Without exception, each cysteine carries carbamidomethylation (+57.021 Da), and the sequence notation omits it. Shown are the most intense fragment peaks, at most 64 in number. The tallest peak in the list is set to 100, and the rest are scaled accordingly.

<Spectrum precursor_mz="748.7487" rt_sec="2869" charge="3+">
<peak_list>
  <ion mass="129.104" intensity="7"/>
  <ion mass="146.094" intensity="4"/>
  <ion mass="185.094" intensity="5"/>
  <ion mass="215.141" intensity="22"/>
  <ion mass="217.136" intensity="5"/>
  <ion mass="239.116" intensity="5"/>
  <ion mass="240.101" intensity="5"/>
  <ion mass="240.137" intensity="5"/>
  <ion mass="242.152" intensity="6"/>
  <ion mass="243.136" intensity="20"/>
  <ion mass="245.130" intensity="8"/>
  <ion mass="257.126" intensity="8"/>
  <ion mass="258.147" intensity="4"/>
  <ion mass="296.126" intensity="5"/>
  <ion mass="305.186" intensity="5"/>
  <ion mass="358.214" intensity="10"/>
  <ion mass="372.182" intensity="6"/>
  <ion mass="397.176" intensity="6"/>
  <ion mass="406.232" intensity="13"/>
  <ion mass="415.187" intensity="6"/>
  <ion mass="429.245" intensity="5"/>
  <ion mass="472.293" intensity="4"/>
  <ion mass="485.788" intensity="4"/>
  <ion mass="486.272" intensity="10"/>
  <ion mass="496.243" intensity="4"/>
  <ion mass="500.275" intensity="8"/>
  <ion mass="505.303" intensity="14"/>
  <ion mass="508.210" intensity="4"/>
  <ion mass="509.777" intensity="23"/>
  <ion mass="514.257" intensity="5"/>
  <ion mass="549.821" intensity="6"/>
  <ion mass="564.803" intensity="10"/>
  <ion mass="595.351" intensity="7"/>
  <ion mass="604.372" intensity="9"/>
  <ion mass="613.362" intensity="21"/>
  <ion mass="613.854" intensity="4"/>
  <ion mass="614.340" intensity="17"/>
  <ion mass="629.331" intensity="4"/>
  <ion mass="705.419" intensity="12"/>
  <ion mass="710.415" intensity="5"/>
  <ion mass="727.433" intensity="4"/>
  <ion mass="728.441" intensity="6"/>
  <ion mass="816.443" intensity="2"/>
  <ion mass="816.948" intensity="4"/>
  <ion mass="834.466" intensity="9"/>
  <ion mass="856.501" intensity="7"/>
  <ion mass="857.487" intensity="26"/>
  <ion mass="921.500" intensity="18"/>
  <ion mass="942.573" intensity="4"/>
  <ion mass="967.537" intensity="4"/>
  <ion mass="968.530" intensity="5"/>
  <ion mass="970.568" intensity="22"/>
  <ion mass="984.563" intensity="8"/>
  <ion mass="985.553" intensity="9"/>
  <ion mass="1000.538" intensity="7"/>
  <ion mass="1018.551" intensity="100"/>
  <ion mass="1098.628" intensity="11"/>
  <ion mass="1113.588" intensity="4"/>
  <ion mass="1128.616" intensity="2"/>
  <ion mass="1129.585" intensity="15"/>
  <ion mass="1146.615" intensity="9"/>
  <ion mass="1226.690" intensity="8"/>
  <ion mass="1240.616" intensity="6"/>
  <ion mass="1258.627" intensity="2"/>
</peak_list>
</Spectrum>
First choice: LEEKLPFLQQPSETVVTSAK 99%
Calculated mass: 2243.2049 Da
Bonds covered: 16 of 19
Protein: Perilipin-5 (PLIN5, Q00G26)
Position in protein: 100-119
Residues the ladder does not order: L1-E2, S18-K20
Labelled peaks: 129.104 [y1-H2O+], 185.094 [PS internal], 215.141 [a2+], 217.136 [PF-CO internal], 240.137 [EK-H2O internal], 242.152 [LQ internal], 243.136 [b2+], 245.130 [PF internal], 257.126 [QQ internal], 258.147 [EK internal], 305.186 [y3+], 358.214 [LPF internal], 372.182 [b3+], 406.232 [y4+], 415.187 [PSET internal], 429.245 [b7++], 485.788 [b8++], 486.272 [PFLQ internal], 500.275 [b4+], 505.303 [y5+], 509.777 [y10++], 514.257 [PSETV internal], 549.821 [b9++], 564.803 [y11-H2O++], 595.351 [b5-H2O+], 604.372 [y6+], 613.362 [b5+], 613.854 [b10++], 629.331 [y12-NH3++], 705.419 [y7+], 710.415 [b6+], 816.443 [y15++], 816.948 [y15++ 13C], 834.466 [y8+], 857.487 [b7+], 921.500 [y9+], 942.573 [a8+], 970.568 [b8+], 1000.538 [y10-H2O+], 1018.551 [y10+], 1098.628 [b9+], 1128.616 [y11-H2O+], 1129.585 [y11-NH3+], 1146.615 [y11+], 1226.690 [b10+]

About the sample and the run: Sampled organism(s): Homo sapiens. Digestion: trypsin. Note that fragmentation was by HCD.